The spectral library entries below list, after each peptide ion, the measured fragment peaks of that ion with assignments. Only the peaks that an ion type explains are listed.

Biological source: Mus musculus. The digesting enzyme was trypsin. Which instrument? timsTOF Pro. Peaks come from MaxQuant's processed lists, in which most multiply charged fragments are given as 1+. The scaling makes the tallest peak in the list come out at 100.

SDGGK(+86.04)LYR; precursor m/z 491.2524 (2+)
260.086 2.4 [b3]
338.180 6.0 [y2]
390.224 3.2 [y6 2+]
451.264 20.7 [y3]
513.233 3.4 [b5-H2O]
531.236 3.8 [b5]
626.309 4.0 [b6-H2O]
644.323 2.1 [b6]
648.366 3.9 [y4-NH3]
665.394 9.9 [y4]
722.412 14.9 [y5]
779.438 56.8 [y6]
894.460 8.3 [y7]
981.495 100.0 [parent]
Match probability: 0.90

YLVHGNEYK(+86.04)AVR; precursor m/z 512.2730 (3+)
345.224 15.1 [y3]
407.198 4.4 [b7 2+]
506.601 9.5 [parent-NH3 3+]
559.357 30.5 [y4]
595.798 10.2 [b9 2+]
620.831 5.1 [y10-H2O 2+]
621.322 5.7 [y10-NH3 2+]
680.847 2.5 [b11 2+]
722.420 11.6 [y5]
813.396 6.1 [b7]
976.453 6.7 [b8]
1159.585 3.5 [y9]
1258.654 34.8 [y10]
1371.747 13.8 [y11]
1534.804 100.0 [parent]
Match probability: 0.90